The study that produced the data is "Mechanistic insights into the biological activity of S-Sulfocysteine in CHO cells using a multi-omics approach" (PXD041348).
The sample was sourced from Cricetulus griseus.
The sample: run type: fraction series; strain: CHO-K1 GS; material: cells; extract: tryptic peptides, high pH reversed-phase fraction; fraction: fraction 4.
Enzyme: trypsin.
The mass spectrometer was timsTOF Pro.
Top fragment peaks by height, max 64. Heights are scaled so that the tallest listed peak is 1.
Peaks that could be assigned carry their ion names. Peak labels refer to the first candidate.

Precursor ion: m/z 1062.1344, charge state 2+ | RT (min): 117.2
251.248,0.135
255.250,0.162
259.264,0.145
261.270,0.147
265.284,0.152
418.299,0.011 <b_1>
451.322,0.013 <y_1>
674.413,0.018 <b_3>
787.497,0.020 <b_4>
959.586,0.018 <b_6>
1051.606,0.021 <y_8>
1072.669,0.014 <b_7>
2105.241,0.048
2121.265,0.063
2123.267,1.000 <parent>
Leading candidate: [+304.2071]-IQQLTALGATQATAK[+304.2071]
Chance of being right: 90%
Not ruled out: nothing close
Modified residues: a TMTpro tag on the N-terminus and a TMTpro tag on K15; Theoretical neutral mass: 2122.2607 Da; Share of listed intensity explained: 57%; Backbone bonds with an ion: 6 of 14; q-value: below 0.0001; Neutral mass: 2122.254 Da